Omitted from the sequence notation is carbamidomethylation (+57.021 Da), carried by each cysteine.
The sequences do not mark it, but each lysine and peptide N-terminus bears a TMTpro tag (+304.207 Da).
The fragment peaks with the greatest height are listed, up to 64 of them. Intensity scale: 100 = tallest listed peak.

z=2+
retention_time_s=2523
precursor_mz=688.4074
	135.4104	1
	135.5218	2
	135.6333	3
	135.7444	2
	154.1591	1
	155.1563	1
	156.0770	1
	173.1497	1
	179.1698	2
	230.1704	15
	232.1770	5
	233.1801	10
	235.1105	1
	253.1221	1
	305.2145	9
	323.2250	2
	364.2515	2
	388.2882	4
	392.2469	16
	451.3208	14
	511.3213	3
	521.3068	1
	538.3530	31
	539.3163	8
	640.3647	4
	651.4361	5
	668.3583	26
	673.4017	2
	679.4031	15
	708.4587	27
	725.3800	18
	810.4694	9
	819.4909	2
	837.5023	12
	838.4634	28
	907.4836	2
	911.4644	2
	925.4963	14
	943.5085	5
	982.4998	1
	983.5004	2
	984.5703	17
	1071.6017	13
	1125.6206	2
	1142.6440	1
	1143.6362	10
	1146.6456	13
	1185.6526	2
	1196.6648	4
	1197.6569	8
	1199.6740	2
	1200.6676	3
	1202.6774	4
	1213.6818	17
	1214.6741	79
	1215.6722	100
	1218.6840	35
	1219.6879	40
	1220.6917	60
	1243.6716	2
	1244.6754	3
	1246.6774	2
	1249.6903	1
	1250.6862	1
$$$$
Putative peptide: SFEGISK (low, 50%); else SFEGLSK (low, 50%)
The I/L forms fit the peaks equally well.
Fragment assignments under the best match: tag ion at 305.2145, a1 at 364.2515, b1 at 392.2469, y1 at 451.3208, a2 at 511.3213, b2-18 at 521.3068, y2 at 538.3530, b2 at 539.3163, a3 at 640.3647, y3 at 651.4361, b3 at 668.3583, prec-18^2 at 679.4031, y4 at 708.4587, b4 at 725.3800, a5 at 810.4694, y5-18 at 819.4909, y5 at 837.5023, b5 at 838.4634, b6-18 at 907.4836, b6 at 925.4963, y6 at 984.5703

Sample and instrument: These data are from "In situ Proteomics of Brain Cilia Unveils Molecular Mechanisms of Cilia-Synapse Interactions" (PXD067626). The material is from Mus musculus. Sample details: extract: streptavidin-enriched biotinylated proteins; fraction: fraction 7. Proteins were proteolysed with trypsin. Fragmentation by HCD.